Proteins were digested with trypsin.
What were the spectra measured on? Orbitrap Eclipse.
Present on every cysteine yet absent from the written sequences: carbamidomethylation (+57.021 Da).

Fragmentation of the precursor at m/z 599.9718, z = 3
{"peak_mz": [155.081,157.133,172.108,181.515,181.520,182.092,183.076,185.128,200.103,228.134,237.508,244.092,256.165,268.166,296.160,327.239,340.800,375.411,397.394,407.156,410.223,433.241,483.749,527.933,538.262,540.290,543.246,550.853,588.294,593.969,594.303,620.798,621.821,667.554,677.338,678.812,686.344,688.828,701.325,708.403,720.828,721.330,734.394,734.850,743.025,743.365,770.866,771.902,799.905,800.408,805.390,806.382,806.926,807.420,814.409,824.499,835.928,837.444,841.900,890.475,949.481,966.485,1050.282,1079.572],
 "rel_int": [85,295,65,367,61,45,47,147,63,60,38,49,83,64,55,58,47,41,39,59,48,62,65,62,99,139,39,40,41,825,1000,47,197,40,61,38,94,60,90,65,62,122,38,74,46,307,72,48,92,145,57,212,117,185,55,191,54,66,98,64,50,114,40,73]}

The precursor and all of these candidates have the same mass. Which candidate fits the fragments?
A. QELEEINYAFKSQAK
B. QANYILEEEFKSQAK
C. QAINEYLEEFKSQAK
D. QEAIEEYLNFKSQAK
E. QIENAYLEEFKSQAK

Answer: C

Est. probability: 99%
Peak annotations:
int AI-CO: 157.13
a2: 172.11
b2-H2O: 182.09
b2-NH3: 183.08
int AI: 185.13
b2: 200.10
int IN: 228.13
int NE: 244.09
b3-NH3: 296.16
int NEY: 407.16
y7-H2O^2+: 410.22
y4: 433.24
y8^2+: 483.75
b5-H2O: 538.26
y9^2+: 540.29
p-H2O^3+: 593.97
p-H2O^3+ 13C: 594.30
y10^2+: 621.82
y11-H2O^2+: 677.34
y11^2+: 686.34
b6-H2O: 701.33
y6: 708.40
y12-NH3^2+: 734.85
y12^2+: 743.37
y13^2+: 799.91
y13^2+ 13C: 800.41
b7-H2O: 814.41
y7: 837.44
y8: 966.49
y9: 1079.57